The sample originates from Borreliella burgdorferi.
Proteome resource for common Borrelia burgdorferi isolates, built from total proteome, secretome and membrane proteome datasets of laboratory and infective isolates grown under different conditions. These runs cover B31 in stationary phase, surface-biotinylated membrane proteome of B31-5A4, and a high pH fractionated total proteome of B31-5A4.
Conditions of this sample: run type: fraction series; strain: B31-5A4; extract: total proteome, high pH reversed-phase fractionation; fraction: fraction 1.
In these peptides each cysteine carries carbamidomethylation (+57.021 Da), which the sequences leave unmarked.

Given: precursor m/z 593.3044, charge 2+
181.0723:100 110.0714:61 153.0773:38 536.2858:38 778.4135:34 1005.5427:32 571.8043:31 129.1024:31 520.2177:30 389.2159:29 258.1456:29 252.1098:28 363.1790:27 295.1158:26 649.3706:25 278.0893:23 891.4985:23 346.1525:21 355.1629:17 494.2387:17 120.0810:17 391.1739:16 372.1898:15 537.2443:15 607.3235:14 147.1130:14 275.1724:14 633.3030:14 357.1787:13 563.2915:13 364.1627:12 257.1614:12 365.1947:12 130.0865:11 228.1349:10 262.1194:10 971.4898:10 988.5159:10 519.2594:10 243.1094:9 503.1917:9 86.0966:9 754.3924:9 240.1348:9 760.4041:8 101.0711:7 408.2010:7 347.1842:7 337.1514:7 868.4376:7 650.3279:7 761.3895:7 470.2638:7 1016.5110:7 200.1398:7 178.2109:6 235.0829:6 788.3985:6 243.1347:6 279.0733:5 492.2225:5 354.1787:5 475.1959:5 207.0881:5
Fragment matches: 110.0714 [imm H], 536.2858 [y4], 778.4135 [y6], 129.1024 [y1-H2O], 389.2159 [y3], 258.1456 [y2-NH3], 649.3706 [y5], 891.4985 [y7], 120.0810 [imm F], 372.1898 [y3-NH3], 147.1130 [y1], 275.1724 [y2], 257.1614 [y2-H2O], 130.0865 [y1-NH3], 262.1194 [int(FN)], 988.5159 [y8-H2O], 519.2594 [y4-NH3], 243.1094 [int(NQ)], 86.0966 [imm L/I], 760.4041 [y6-H2O], 101.0711 [imm Q], 761.3895 [y6-NH3], 243.1347 [int(IE)]
Best match: (+42.01)-HN(+0.98)IEIFNQK
Assignment confidence: moderate
Next best: (+42.01)-HNIEIFNQK with an M+1 precursor (very weak)
Observed mass: 1184.594 Da